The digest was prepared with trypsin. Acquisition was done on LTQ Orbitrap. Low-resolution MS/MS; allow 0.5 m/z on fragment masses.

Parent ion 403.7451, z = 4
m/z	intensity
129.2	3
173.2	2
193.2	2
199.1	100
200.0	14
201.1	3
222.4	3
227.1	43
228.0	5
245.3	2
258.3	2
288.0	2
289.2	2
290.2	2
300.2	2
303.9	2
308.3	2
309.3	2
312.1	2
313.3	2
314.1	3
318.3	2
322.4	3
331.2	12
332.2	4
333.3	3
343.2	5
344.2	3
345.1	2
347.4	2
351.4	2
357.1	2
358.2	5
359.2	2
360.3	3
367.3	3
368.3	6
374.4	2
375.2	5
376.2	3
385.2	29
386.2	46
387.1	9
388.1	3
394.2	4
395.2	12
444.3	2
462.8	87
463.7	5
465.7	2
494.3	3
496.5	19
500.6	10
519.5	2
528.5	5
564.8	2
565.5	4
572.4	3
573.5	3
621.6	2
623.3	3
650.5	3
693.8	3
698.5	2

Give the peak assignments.
a2 (199.1) | b2 (227.1) | y3 (331.2) | y13^3+ (462.8) | y9^2+ (496.5) | y14^3+ (500.6) | y5 (572.4)

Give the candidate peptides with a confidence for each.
{"LISGIHPPPQKLPSK": "98%"}

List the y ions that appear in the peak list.
y3, y5, y9, y13 and y14.

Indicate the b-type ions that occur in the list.
b2.

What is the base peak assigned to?
At m/z 199.1: a2, corresponding to the first 2 residues (LI), charge 1+, minus CO.

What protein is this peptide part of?
PDZ domain-containing protein 8 (Pdzd8, B9EJ80), residues 539 to 553.